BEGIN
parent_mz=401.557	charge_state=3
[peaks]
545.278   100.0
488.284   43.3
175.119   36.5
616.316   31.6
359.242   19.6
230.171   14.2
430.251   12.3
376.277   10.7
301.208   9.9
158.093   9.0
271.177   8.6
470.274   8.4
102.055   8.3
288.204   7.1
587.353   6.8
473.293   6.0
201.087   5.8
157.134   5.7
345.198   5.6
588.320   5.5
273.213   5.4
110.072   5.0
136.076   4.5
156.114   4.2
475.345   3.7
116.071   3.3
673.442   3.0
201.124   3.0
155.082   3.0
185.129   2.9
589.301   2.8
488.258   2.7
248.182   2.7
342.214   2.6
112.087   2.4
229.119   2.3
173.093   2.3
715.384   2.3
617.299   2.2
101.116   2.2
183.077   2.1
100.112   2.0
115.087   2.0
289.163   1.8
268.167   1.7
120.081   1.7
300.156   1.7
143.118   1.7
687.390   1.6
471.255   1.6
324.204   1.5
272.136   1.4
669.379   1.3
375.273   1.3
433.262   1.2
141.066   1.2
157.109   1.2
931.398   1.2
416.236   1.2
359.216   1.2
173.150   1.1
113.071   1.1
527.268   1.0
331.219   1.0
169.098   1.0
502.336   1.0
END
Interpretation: (tmt)-AEDAVEAIR, 99%
Chemical formula: C48[13C]4H88N13[15N]O18
Share of listed intensity explained: 80%
Bond coverage: 8 of 8
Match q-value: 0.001
Precursor neutral mass: 1201.649 Da
Stretches of unproven order: none
What each peak is:
102.06: E immonium
112.09: R-NH3 immonium
157.11: y1-H2O
157.13: internal AI-CO
158.09: y1-NH3
173.09: internal EA-CO
175.12: y1
183.08: internal EA-H2O
185.13: internal AI
201.09: internal EA
201.12: internal VE-CO
229.12: internal VE
230.17: tag ion
271.18: y2-NH3
273.21: a1
288.20: y2
300.16: internal AVE
301.21: b1
342.21: y3-NH3
359.24: y3
430.25: b2
470.27: y4-H2O
471.26: y4-NH3
488.28: y4
527.27: b3-H2O
545.28: b3
587.35: y5
588.32: a4
616.32: b4
687.39: a5
715.38: b5

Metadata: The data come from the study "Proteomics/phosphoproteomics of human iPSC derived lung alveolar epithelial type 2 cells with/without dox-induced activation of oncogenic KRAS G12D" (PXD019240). Sample from Homo sapiens. The sample: strain: iPSC line with NKX2-1 GFP and SFTPC tdTomato reporters; material: iPSC-derived alveolar epithelial type 2 cells; genotype: doxycycline-inducible KRAS G12D in AAVS1; extract: whole proteome; tmt mix: doxycycline vs vehicle. Digest: trypsin. Instrument = Q Exactive HF-X. Fragment m/z values are singly charged equivalents where a charge could be assigned, and as recorded otherwise.